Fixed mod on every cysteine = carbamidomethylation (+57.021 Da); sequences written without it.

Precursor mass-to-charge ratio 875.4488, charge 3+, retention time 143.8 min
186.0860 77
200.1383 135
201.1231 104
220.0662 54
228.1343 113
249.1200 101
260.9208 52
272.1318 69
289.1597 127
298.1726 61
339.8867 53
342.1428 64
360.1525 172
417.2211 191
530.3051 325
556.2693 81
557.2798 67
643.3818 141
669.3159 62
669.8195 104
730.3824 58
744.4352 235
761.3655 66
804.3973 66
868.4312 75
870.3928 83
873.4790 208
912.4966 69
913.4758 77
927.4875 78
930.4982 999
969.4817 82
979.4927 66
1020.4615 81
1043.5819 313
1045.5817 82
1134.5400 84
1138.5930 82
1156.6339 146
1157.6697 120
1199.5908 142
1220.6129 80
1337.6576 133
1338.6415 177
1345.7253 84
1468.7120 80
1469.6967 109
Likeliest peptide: SSGQPVTFTDIFGMLIGETLIQNR
Estimated confidence: 0.99
Next best: nothing close
PTMs: none
Molecular formula: C116H186N30O37S
Theoretical neutral mass: 2623.3316 Da
Intensity explained: 59%
Species: Cricetulus griseus
Neutral mass: 2623.325 Da
Order not shown by the fragments: S1-Q4, P5-V6, T7-F8, T9-D10, I11-G13, M14-L15, N23-R24
What each peak is:
186.0860 77 GQ internal
200.1383 135 none
201.1231 104 VT internal
220.0662 54 none
228.1343 113 none
249.1200 101 none
260.9208 52 none
272.1318 69 y_2-NH3
289.1597 127 y_2
298.1726 61 none
339.8867 53 none
342.1428 64 b_4-H2O
360.1525 172 b_4
417.2211 191 y_3
530.3051 325 y_4
556.2693 81 b_6
557.2798 67 none
643.3818 141 y_5
669.3159 62 none
669.8195 104 none
730.3824 58 none
744.4352 235 y_6
761.3655 66 none
804.3973 66 b_8
868.4312 75 none
870.3928 83 none
873.4790 208 y_7
912.4966 69 y_8-H2O
913.4758 77 y_8-NH3
927.4875 78 none
930.4982 999 y_8
969.4817 82 none
979.4927 66 none
1020.4615 81 b_10
1043.5819 313 y_9
1045.5817 82 none
1134.5400 84 none
1138.5930 82 none
1156.6339 146 none
1157.6697 120 none
1199.5908 142 none
1220.6129 80 none
1337.6576 133 b_13
1338.6415 177 none
1345.7253 84 none
1468.7120 80 none
1469.6967 109 none

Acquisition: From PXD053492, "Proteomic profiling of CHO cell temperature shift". Source organism: Cricetulus griseus. Conditions of this sample: strain: CHO-K1 (monoclonal antibody producing); material: cells; medium: SFM-II; treatment: temperature shift to 31 °C. enzyme=trypsin. Fragmentation: HCD; instrument: Orbitrap Eclipse.